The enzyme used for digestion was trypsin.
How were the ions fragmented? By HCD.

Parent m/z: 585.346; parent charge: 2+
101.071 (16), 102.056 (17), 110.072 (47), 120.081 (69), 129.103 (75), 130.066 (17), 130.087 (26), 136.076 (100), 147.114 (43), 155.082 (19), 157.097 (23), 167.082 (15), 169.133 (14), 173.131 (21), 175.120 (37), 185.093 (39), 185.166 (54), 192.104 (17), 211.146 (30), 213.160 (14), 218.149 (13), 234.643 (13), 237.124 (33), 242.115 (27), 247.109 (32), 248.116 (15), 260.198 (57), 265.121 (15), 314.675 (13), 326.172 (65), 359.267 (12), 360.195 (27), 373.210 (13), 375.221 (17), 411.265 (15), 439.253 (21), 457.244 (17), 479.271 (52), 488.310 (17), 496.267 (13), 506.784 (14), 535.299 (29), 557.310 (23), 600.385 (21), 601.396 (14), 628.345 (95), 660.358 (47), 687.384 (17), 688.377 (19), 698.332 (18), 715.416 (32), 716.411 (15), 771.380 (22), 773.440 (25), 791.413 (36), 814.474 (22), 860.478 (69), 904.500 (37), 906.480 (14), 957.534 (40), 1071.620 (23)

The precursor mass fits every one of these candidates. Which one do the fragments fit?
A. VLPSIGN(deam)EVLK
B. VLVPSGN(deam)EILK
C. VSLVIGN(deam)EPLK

The answer is VLPSIGN(deam)EVLK, option A. Matching b and y ions: 10 for A, 5 for B and 2 for C.

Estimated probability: 0.98
Fragment annotation: 147.114 -> y1 +K | 260.198 -> y2 +L | 359.267 -> y3 +V | 488.310 -> y4 +E | 660.358 -> y6 +GN(deam) | 773.440 -> y7 +I | 860.478 -> y8 +S | 957.534 -> y9 +P | 479.271 -> y9²⁺ | 213.160 -> b2 +VL | 129.103 -> y1-H2O | 130.087 -> y1-NH3 | 185.166 -> a2 | 411.265 -> int(LPSI) | 102.056 -> immonium E